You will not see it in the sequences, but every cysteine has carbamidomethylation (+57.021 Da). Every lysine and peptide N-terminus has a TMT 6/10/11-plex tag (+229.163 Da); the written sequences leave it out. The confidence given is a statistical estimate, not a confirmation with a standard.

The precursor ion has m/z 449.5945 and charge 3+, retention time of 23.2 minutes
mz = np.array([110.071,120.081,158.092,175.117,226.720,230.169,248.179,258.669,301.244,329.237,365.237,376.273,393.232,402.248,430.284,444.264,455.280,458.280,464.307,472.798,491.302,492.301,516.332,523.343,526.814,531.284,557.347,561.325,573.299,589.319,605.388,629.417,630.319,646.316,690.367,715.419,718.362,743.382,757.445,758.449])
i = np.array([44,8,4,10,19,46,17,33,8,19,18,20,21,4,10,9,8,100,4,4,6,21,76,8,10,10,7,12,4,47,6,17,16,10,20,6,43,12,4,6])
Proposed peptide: VEMELGT[Dehydrated]K
Assignment confidence: strong
Mods: dehydration on T7; Molecular formula: C54[13C]8H105N11[15N]2O17S; Matched intensity: 61%; Bond coverage: 6 of 7; Precursor neutral mass: 1345.762 Da; Order not shown by the fragments: G6-T7
Peaks accounted for: 376.273 [y(1)], 516.332 [y(3)], 258.669 [y(3)^2], 629.417 [y(4)], 758.449 [y(5)], 329.237 [b(1)], 458.280 [b(2)], 589.319 [b(3)], 718.362 [b(4)], 301.244 [a(1)], 430.284 [a(2)], 561.325 [a(3)], 690.367 [a(4)], 230.169 [whole tag]

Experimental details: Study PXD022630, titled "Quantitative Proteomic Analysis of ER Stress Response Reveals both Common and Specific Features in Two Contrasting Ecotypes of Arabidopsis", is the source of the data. The sample material stems from Arabidopsis thaliana. Sample conditions: material: whole seedlings. The digesting enzyme was trypsin. Precursors were fragmented using HCD; instrument: Q Exactive.